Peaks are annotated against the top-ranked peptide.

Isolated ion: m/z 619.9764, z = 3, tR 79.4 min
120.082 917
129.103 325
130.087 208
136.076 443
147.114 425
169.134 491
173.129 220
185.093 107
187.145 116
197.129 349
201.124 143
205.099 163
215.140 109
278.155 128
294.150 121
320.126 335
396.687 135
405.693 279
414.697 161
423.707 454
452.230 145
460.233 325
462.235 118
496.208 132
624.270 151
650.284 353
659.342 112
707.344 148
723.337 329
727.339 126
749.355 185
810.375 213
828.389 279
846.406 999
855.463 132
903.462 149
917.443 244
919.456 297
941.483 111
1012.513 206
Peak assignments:
129.10 y1-H2O
130.09 y1-NH3
147.11 y1
169.13 int(PV-CO)
185.09 int(SP)
187.15 int(TL-CO)
197.13 int(PV)
215.14 int(TL)
278.16 y2
405.69 b7-H2O²⁺
414.70 b7²⁺
423.71 y8²⁺
462.24 b8-H2O²⁺
650.28 y6
727.34 b6
749.36 y7
810.38 b7-H2O
828.39 b7
846.41 y8
917.44 y9
1012.51 b9
Top candidate: EERSPQTLAPVGEDAMK
Posterior probability: 0.99
Theoretical neutral mass: 1856.8938 Da | Backbone bonds with an ion: 8 of 16 | Order not fixed by the main ion series: E1-Q6, G12-A15

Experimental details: The sample derives from Homo sapiens. Enzymatic digestion was performed using trypsin. Frag. method: HCD.